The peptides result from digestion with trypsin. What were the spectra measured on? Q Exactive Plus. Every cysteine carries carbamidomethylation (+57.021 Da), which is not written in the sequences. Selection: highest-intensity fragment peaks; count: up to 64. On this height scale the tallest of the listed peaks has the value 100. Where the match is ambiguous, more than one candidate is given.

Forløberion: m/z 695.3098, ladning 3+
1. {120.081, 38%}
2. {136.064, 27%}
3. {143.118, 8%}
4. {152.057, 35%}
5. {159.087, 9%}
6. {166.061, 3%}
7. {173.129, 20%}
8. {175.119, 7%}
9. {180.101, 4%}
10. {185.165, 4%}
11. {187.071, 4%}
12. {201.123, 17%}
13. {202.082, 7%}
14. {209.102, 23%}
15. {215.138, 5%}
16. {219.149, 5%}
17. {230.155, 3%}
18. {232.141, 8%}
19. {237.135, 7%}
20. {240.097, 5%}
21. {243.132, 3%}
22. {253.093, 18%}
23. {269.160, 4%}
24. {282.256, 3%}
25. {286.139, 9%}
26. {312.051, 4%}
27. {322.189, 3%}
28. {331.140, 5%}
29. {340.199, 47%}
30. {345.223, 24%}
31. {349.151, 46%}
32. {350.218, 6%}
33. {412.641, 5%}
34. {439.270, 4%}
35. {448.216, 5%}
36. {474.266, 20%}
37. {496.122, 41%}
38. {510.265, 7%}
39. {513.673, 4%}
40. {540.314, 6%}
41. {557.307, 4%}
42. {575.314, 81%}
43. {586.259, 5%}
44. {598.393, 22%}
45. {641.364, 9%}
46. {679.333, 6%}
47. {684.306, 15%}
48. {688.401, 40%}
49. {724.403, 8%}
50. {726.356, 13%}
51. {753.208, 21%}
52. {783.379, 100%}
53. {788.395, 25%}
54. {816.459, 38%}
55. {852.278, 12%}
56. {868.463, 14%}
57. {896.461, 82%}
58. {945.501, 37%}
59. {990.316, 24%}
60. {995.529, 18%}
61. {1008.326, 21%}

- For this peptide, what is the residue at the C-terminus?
  Arginine, symbol R.

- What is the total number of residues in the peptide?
  17 residues in total.

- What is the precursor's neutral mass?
  2082.908 Da; that is (m/z − 1.00728) times 3.

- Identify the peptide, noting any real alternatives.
  DHY(+79.97)PCVSSLEQLTELGR
Reliability: 0.99

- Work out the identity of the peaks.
  y1 at 175.119, y2 at 232.141, y3 at 345.223, y4 at 474.266, y5 at 575.314, y6 at 688.401, y7 at 816.459, y8 at 945.501, b2 at 253.093, b3 at 496.122, b5 at 753.208, b6 at 852.278, b8^2 at 513.673, y5-H2O at 557.307, b8-H2O at 1008.326

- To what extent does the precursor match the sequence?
  Error -0.3 ppm vs. calculated m/z 695.3100.

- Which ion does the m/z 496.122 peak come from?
  The annotation at m/z 496.122 is b3, which stands for the first 3 residues (DHY), charge 1+.